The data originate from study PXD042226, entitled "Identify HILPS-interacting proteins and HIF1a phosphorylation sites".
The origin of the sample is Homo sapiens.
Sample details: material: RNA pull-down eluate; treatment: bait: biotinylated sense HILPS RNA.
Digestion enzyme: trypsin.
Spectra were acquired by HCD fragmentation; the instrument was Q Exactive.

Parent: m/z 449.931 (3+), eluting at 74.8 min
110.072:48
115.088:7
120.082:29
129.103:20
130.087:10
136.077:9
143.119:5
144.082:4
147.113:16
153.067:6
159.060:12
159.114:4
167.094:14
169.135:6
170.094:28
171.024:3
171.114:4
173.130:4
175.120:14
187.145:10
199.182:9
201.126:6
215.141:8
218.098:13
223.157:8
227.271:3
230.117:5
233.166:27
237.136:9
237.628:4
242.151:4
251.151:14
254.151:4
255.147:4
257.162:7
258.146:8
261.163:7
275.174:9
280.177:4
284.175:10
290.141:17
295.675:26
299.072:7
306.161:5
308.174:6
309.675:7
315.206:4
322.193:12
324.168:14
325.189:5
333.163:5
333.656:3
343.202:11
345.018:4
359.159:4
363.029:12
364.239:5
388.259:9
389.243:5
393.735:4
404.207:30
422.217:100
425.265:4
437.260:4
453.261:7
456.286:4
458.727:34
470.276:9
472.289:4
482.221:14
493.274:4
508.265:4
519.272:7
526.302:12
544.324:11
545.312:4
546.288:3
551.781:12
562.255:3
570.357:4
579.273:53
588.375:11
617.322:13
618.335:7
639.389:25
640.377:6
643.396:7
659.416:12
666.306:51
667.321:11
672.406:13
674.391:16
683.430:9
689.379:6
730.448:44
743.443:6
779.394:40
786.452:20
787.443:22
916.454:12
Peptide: [Carbamidomethyl]-HINPVAASLIQK (40%) / H[Carbamidomethyl]INPVAASLIQK (30%)
Precursor neutral mass: 1346.771 Da
Fragment matches under the best match: [(147.113, "y1"), (275.174, "y2"), (388.259, "y3"), (588.375, "y5"), (659.416, "y6"), (730.448, "y7"), (308.174, "b2"), (422.217, "b3"), (519.272, "b4"), (618.335, "b5"), (309.675, "b5²⁺"), (689.379, "b6"), (129.103, "y1-H2O"), (130.087, "y1-NH3"), (257.162, "y2-H2O"), (258.146, "y2-NH3"), (570.357, "y5-H2O"), (404.207, "b3-H2O"), (167.094, "a1"), (280.177, "a2"), (230.117, "int. AAS"), (242.151, "int. VAA"), (325.189, "int. INP"), (343.202, "int. AASL"), (110.072, "imm H")]